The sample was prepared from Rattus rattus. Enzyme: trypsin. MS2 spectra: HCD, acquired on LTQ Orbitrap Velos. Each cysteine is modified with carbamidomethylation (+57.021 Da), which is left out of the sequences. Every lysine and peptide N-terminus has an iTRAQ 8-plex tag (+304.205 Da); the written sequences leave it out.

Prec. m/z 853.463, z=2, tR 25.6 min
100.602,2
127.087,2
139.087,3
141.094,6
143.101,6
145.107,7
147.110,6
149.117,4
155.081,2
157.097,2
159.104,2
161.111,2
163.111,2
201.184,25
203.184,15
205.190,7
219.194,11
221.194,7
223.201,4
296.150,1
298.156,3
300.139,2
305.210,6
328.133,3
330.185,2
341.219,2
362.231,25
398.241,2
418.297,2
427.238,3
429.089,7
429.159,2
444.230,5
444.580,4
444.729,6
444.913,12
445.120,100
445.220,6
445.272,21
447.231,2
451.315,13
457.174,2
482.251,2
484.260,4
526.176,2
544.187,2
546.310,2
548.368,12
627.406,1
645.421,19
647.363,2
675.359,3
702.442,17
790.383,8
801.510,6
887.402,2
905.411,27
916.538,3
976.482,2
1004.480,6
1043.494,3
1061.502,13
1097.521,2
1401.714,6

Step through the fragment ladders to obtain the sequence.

The precursor sits at m/z 853.463 with charge 2+, so the neutral mass is 1704.911 Da.

y series, C-terminal end first, starting from the mass of water plus a proton (19.018):
y1 451.315: +432.297 = K(+304.21)
y2 548.368: +97.053 = P
y3 645.421: +97.053 = P
y4 702.442: +57.021 = G
y5 801.510: +99.068 = V
y6 916.538: +115.028 = D
Taking the last y ion from MH+ leaves 789.38 = an unread stretch

The b-ion series, read from the N-terminus, with a start of 1.007 (one proton):
b1 362.231: +361.224 = G with the terminal +304.21
b ion 675.359: +313.128 = an unread stretch
b ion 790.383: +115.024 = D
b ion 905.411: +115.028 = D
b ion 1004.480: +99.069 = V
b ion 1061.502: +57.022 = G
Subtract the last b ion from the whole peptide (MH+, less water): 626.41 = an unread stretch

Putting the steps together: G[313.128]DDVGPPK. This is not a full sequence.

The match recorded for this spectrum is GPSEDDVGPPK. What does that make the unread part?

Gap 313.128 -> PSE (313.127)
Whole peptide: calculated 1704.914 Da, measured 1704.911.

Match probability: 99%
Annotation: {"whole tag": 305.21, "b1": 362.23, "int(PSED)": 429.16, "y1": 451.32, "int(PSEDD)": 544.19, "y2": 548.37, "y3-H2O": 627.41, "y3": 645.42, "a4": 647.36, "b4": 675.36, "y4": 702.44, "b5": 790.38, "y5": 801.51, "b6-H2O": 887.40, "b6": 905.41, "y6": 916.54, "a7": 976.48, "b7": 1004.48, "b8-H2O": 1043.49, "b8": 1061.50}